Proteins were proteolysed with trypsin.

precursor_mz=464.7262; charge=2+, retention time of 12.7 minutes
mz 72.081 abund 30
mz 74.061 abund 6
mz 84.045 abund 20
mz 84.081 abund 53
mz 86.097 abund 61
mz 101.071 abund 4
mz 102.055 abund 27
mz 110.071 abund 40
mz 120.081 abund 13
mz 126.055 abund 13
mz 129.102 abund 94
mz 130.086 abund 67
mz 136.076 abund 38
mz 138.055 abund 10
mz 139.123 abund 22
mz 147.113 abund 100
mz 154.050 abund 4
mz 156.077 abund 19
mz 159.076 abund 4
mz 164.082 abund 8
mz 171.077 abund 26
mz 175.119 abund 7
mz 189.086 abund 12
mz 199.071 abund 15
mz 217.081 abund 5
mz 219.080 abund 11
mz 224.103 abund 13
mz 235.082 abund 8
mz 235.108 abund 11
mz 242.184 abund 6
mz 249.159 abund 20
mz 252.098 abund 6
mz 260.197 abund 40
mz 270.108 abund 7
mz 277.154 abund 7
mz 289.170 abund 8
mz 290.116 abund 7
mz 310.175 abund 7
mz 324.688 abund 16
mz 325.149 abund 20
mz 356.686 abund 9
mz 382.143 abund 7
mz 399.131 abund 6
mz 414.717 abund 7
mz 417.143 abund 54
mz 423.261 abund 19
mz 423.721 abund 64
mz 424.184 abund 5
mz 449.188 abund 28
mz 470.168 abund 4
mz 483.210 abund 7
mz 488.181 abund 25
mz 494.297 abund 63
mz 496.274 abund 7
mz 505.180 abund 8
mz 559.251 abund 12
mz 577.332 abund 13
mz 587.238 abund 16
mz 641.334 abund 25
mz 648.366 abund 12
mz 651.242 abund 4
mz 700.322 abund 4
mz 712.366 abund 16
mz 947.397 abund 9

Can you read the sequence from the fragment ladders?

Precursor record: m/z 464.7262 | charge 2+ | neutral mass 927.438 Da.

y ladder, starting at 19.018 for water plus a proton, read from the C-terminus:
y1 147.113: +128.095 = K
y2 260.197: +113.084 = L/I
y3 423.261: +163.064 = Y
y4 494.297: +71.036 = A
y5 641.334: +147.037 = M(+15.99)
y6 712.366: +71.032 = A
Step from the final y ion to the whole peptide (MH+): 216.08 = a gap consistent with D + T, or E + S

Partial sequence: {216.08}AM[+15.9949]AYLK. Mass does not tell L from I, so L stands for either.

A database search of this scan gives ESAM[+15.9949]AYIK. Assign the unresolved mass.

Gap 216.08 -> ES (216.075)
The peptide's calculated mass is 927.437 Da.

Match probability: 0.99
Fragment matches: y1 = 147.11, y2 = 260.20, y3 = 423.26, y4 = 494.30, y5 = 641.33, y6 = 712.37, y6++ = 356.69, b2 = 217.08, y1-H2O = 129.10, y1-NH3 = 130.09, y2-H2O = 242.18, y5-CH4SO = 577.33, y6-CH4SO++ = 324.69, b2-H2O = 199.07, b3-H2O = 270.11, b4-H2O = 417.14, b5-H2O = 488.18, b6-H2O = 651.24, a1 = 102.06, a2 = 189.09, internal-SA = 159.08, internal-AM[+15.9949] = 219.08, internal-AY = 235.11, internal-YI-CO = 249.16, internal-YI = 277.15, internal-AM[+15.9949]A = 290.12, internal-M[+15.9949]AY = 382.14, imm E-H2O = 84.05, imm K-NH3 = 84.08, imm L/I = 86.10, imm Y = 136.08